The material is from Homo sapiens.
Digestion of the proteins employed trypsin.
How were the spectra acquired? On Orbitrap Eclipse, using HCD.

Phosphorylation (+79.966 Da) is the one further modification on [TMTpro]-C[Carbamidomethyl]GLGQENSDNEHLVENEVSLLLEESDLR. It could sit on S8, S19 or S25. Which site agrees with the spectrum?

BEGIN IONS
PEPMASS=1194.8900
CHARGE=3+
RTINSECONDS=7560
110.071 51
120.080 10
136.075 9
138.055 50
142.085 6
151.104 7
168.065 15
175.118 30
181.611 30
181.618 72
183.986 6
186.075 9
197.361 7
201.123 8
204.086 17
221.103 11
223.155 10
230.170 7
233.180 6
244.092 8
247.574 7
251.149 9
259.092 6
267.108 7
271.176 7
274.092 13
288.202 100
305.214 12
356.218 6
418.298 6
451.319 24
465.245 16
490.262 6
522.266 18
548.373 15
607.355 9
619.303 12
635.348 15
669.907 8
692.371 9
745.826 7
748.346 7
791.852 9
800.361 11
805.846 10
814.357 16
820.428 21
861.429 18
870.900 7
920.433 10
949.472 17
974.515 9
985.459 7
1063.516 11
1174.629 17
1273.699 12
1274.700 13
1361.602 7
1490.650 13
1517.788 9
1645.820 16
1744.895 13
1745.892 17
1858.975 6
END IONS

A modification at S8 accounts for y10 at 1174.629, y14 at 1645.820 and y15 at 1744.895, whereas one at S19 does not. ion(s): y7 at 861.429, y10 at 1174.629 and y14 at 1645.820 | fits: S8 | does not fit: S25. Answer: S8 ([TMTpro]-C[Carbamidomethyl]GLGQENS[Phospho]DNEHLVENEVSLLLEESDLR).

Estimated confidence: near certain, 99%
Fragment annotation: 110.071 Imm-H; 175.118 y1; 201.123 int SL; 223.155 int HL-CO; 244.092 int EN; 251.149 int HL; 259.092 int EE; 267.108 int EH; 271.176 y2-NH3; 288.202 y2; 305.214 cleaved tag; 356.218 int LLE; 465.245 b1; 490.262 y4; 522.266 b2; 607.355 a3; 619.303 y5; 635.348 b3; 692.371 b4; 748.346 y6; 814.357 b12-H3PO4++; 820.428 b5; 861.429 y7; 870.900 b13-H3PO4++; 920.433 b14-H3PO4++; 949.472 b6; 974.515 y8; 1063.516 b7; 1174.629 y10; 1273.699 y11; 1274.700 y11 isotope; 1490.650 b11-H3PO4; 1645.820 y14; 1744.895 y15; 1745.892 y15 isotope